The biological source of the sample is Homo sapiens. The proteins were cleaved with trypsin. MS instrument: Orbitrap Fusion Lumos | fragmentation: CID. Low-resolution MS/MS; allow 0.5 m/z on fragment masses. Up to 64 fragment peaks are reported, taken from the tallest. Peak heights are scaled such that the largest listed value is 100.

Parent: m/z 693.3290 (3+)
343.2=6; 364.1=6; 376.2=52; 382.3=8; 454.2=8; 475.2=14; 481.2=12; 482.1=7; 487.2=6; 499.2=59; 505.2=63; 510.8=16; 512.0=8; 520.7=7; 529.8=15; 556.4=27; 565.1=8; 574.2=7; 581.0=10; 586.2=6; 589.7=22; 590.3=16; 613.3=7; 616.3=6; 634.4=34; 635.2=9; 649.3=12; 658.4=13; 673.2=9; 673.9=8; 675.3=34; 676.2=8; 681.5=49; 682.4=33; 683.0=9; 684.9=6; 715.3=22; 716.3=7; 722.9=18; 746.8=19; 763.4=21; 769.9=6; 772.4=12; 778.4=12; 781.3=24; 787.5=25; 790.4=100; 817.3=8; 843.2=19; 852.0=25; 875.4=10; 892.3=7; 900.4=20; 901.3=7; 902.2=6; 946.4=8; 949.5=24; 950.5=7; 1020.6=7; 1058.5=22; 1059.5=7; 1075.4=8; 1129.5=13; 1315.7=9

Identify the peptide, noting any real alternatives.
QEAGISEGQGTAGEEEEK[+229.1629]
Est. probability: 99%

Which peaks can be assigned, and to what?
y13(2+) at 790.4 | y2 at 505.2 | b5 at 499.2 | y1 at 376.2 | y3 at 634.4 | b12-H2O(2+) at 556.4 | b16(2+) at 787.5 | b17(2+) at 852.0 | y6 at 949.5 | y13-H2O(2+) at 781.3 | b7 at 715.3 | y9(2+) at 589.7 | b11 at 1058.5 | y4 at 763.4 | b9 at 900.4 | y12(2+) at 746.8 | b15(2+) at 722.9 | y7(2+) at 510.8 | b11(2+) at 529.8 | y6(2+) at 475.2 | b14(2+) at 658.4 | b12 at 1129.5 | b14-H2O(2+) at 649.3 | b8 at 772.4 | b16-H2O(2+) at 778.4 | b5-H2O at 481.2 | y15(2+) or y5-NH3 at 875.4 | y9-H2O(2+) at 581.0 | b14 at 1315.7 | y3 13C at 635.2 | y4(2+) at 382.3 | b11-H2O(2+) at 520.7 | y7 at 1020.6 | y6 13C at 950.5 | b11 13C at 1059.5 | b9 13C at 901.3 | y5 at 892.3 | b7 13C at 716.3 | b6 at 586.2 | y3-H2O at 616.3 | y2-H2O at 487.2

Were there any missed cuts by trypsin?
No missed cleavages.

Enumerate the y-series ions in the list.
y1, y2, y3, y4, y5, y6, y7, y9, y12 and y13.